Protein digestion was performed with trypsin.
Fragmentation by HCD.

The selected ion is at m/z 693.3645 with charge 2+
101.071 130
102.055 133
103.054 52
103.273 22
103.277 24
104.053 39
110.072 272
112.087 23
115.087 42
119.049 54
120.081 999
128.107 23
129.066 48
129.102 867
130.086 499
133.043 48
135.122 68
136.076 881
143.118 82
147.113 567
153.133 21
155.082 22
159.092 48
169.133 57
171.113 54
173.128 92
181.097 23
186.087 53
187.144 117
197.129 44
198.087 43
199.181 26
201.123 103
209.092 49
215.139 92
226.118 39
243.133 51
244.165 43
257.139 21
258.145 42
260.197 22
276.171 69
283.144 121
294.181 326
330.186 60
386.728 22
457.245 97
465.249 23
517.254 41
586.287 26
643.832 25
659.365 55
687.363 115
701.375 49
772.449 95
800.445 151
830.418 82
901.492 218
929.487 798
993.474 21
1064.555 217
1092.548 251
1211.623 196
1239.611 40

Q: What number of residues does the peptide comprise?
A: Number of residues: 11.

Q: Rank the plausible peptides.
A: VTC(+57.02)RGLLEYFK, probability 0.99

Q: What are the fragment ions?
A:
102.055 Imm-E
112.087 Imm-R-NH3
120.081 Imm-F
129.102 y1-H2O+
130.086 y1-NH3+
133.043 Imm-C(cam)
136.076 Imm-Y
143.118 internal GL-CO
147.113 y1+
171.113 internal GL
173.128 a2+
201.123 b2+
215.139 internal LE-CO
243.133 internal LE
276.171 y2-H2O+
294.181 y2+
457.245 y3+
465.249 b8++
517.254 b4+
586.287 y4+
643.832 y10++
659.365 a6+
687.363 b6+
772.449 a7+
800.445 b7+
901.492 a8+
929.487 b8+
1064.555 a9+
1092.548 b9+
1211.623 a10+
1239.611 b10+